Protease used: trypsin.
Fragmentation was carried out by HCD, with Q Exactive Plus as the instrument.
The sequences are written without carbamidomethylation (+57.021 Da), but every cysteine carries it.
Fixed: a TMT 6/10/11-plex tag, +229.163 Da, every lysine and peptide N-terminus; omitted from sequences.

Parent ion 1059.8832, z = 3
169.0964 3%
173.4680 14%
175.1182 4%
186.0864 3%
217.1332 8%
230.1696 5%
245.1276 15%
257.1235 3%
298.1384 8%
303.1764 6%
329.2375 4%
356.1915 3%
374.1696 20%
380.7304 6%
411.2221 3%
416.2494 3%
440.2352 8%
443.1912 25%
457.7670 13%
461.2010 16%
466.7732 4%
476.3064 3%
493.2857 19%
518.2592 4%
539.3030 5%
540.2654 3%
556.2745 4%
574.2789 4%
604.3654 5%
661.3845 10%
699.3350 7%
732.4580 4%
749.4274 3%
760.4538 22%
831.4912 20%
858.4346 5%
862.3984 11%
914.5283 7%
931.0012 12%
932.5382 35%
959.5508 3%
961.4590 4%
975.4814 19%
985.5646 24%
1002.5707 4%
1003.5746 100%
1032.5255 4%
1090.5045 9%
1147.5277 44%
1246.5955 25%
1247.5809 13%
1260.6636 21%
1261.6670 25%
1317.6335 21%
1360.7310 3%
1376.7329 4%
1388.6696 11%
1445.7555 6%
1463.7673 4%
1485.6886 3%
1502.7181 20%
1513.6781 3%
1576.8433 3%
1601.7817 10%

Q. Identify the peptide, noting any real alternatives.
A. VFQGVATAPFESLVNAAVGDLYCVHQR, 0.99

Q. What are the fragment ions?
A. int AP at 169.0964 | y1 at 175.1182 | int QG at 186.0864 | int PF-CO at 217.1332 | intact tag at 230.1696 | int PF at 245.1276 | int NAA at 257.1235 | y2 at 303.1764 | b1 at 329.2375 | int QGVA at 356.1915 | int PFE at 374.1696 | y3 at 440.2352 | int PFES at 461.2010 | b2 at 476.3064 | y4 at 539.3030 | b3 at 604.3654 | b4 at 661.3845 | y5 at 699.3350 | a5 at 732.4580 | b5 at 760.4538 | b6 at 831.4912 | y6 at 862.3984 | b7-H2O at 914.5283 | b7 at 932.5382 | y7 at 975.4814 | b8-H2O at 985.5646 | b8 at 1003.5746 | y8 at 1090.5045 | y9 at 1147.5277 | y10 at 1246.5955 | y11 at 1317.6335 | b11 at 1376.7329 | y12 at 1388.6696 | b12-H2O at 1445.7555 | b12 at 1463.7673 | y13-NH3 at 1485.6886 | y13 at 1502.7181 | b13 at 1576.8433 | y14 at 1601.7817

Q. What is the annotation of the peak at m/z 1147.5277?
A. m/z: 1147.5277 | Ion: y9 | Description: the last 9 residues (GDLYCVHQR), charge 1+

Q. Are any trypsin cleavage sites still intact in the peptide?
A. None present.

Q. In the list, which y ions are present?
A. y1, y2, y3, y4, y5, y6, y7, y8, y9, y10, y11, y12, y13 and y14.

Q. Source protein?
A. Major facilitator superfamily (MFS) profile domain-containing protein (CTHT_0030510, G0S3S9, Chaetomium thermophilum), residues 170 to 196.